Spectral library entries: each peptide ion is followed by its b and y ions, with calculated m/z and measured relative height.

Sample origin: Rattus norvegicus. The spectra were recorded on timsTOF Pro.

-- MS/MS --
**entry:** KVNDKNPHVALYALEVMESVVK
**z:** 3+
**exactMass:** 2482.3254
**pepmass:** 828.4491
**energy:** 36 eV
(432.282 53) "y4"
(457.241 53) "b4"
(467.249 70) "b8(2+)"
(516.783 48) "b9(2+)"
(517.284 79) "y9(2+)"
(552.301 64) "b10(2+)"
(552.802 69) "y10(2+)"
(585.336 50) "b5"
(608.844 31) "b11(2+)"
(690.375 55) "b12(2+)"
(692.365 39) "y6"
(699.378 83) "b6"
(725.894 46) "b13(2+)"
(726.394 59) "y13(2+)"
(782.436 100) "b14(2+)"
(791.433 8) "y7"
(846.957 71) "b15(2+)"
(892.984 74) "y16(2+)"
(896.491 37) "b16(2+)"
(920.476 41) "y8"
(950.006 46) "y17(2+)"
(1014.053 35) "y18(2+)"
(1033.560 59) "y9"
(1104.597 26) "y10"
(1119.583 65) "b20(2+)"
(1128.588 56) "y20(2+)"
(1267.660 18) "y11"

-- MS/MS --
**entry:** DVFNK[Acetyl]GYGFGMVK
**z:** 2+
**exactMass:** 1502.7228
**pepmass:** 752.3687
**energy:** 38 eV
(215.103 26) "b2"
(246.181 54) "y2"
(362.171 37) "b3"
(377.222 21) "y3"
(434.243 32) "y4"
(476.214 19) "b4"
(581.312 13) "y5"
(638.333 43) "y6"
(646.320 100) "b5"
(703.341 8) "b6"
(801.396 35) "y7"
(858.418 94) "y8"
(866.404 19) "b7"
(1028.523 33) "y9"
(1070.494 12) "b9"
(1127.516 5) "b10"
(1142.566 16) "y10"
(1258.556 14) "b11"
(1289.635 18) "y11"
(1357.625 6) "b12"

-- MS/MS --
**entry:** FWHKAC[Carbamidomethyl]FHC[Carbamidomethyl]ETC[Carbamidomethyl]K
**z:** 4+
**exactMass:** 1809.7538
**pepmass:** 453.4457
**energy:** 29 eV
(300.158 37) "b4(2+)"
(307.143 81) "y2"
(334.155 27) "b2"
(349.136 56) "y5(2+)"
(408.191 58) "y3"
(417.665 65) "y6(2+)"
(471.214 29) "b3"
(491.199 100) "y7(2+)"
(537.234 44) "y4"
(557.756 21) "b8(2+)"
(571.215 36) "y8(2+)"
(606.733 53) "y9(2+)"
(670.781 95) "y10(2+)"
(697.264 66) "y5"
(702.292 16) "b10(2+)"
(739.310 54) "y11(2+)"
(752.816 13) "b11(2+)"
(830.377 24) "b6"
(834.323 27) "y6"
(977.445 20) "b7"
(981.392 27) "y7"
(1212.459 19) "y9"

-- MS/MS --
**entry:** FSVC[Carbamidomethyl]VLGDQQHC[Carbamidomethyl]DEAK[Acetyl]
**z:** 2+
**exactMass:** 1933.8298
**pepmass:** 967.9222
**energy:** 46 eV
(260.160 40) "y2"
(334.176 36) "b3"
(389.203 52) "y3"
(494.207 68) "b4"
(504.230 100) "y4"
(593.275 43) "b5"
(664.261 40) "y5"
(706.359 6) "b6"
(763.381 6) "b7"
(801.320 56) "y6"
(878.408 32) "b8"
(929.378 40) "y7"
(1006.466 6) "b9"
(1057.437 43) "y8"
(1134.525 21) "b10"
(1172.464 26) "y9"
(1229.485 71) "y10"
(1342.569 54) "y11"
(1431.614 6) "b12"
(1441.638 47) "y12"
(1601.668 27) "y13"
(1675.684 28) "b14"

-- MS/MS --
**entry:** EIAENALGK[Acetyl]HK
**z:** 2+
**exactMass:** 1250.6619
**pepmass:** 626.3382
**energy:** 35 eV
(243.134 68) "b2"
(284.172 52) "y2"
(314.171 62) "b3"
(443.214 33) "b4"
(454.277 42) "y3"
(511.299 100) "y4"
(624.383 78) "y5"
(628.294 26) "b6"
(695.420 39) "y6"
(809.463 55) "y7"
(938.505 37) "y8"
(968.505 32) "b9"
(1009.543 69) "y9"
(1105.564 37) "b10"

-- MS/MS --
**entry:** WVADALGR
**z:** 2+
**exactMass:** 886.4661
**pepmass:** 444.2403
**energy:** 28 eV
(345.224 27) "y3"
(416.262 23) "y4"
(472.219 21) "b4"
(531.289 27) "y5"
(543.256 14) "b5"
(602.326 100) "y6"
(701.394 20) "y7"

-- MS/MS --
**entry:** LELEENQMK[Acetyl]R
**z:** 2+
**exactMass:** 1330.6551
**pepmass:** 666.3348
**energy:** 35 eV
(243.134 52) "b2"
(345.224 51) "y2"
(476.265 9) "y3"
(604.324 100) "y4"
(718.366 11) "y5"
(728.346 43) "b6"
(847.409 53) "y6"
(976.452 37) "y7"
(987.445 53) "b8"
(1089.536 45) "y8"

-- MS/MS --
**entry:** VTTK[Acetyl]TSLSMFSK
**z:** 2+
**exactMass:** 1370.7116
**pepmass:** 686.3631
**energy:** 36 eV
(234.145 77) "y2"
(381.213 97) "y3"
(472.277 62) "b4"
(512.254 37) "y4"
(573.324 54) "b5"
(599.286 51) "y5"
(660.356 100) "b6"
(712.370 39) "y6"
(799.402 90) "y7"
(860.472 80) "b8"
(900.450 88) "y8"
(1070.555 21) "y9"
(1171.603 43) "y10"